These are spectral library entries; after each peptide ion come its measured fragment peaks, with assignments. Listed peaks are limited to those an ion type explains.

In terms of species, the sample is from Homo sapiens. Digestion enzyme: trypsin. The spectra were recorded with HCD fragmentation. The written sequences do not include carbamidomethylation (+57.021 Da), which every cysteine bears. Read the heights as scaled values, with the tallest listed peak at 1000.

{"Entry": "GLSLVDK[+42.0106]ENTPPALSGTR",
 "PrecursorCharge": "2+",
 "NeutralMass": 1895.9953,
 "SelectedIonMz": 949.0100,
 "peakList": [[798.4493, 1000, "y_8"], [1427.7200, 375, "y_13"], [1013.5402, 308, "y_10"], [1142.5771, 254, "y_11"], [420.2221, 231, "y_4"], [899.4953, 152, "y_9"], [1312.6848, 120, "y_12"], [258.1456, 109, "b_3"], [701.3986, 94, "y_7"], [1526.7860, 94, "y_14"], [353.2181, 93, "b_4-H2O"], [333.1877, 85, "y_3"], [533.3067, 79, "y_5"], [940.5015, 73, "precursor-NH3^2"], [371.2296, 72, "b_4"], [442.3020, 70, "a_5"], [1099.5553, 69, "b_10"], [1410.6868, 42, "y_13-NH3"], [175.1198, 39, "y_1"], [737.4238, 38, "b_7-H2O"], [1125.5660, 37, "y_11-NH3"], [1082.5358, 37, "b_10-NH3"], [240.1346, 33, "b_3-H2O"], [939.9884, 32, "precursor-H2O^2"], [470.2976, 31, "b_5"], [1124.5717, 30, "y_11-H2O"], [866.4650, 28, "b_8-H2O"], [126.0921, 27, "K(ac)-NH3 immonium"], [585.3256, 25, "b_6"], [755.4258, 24, "b_7"], [343.2328, 22, "a_4"], [143.1187, 19, "a_2"], [286.1385, 17, "int. DK[+42.0106]"], [201.1240, 13, "int. LS"]]}
Match confidence: 0.99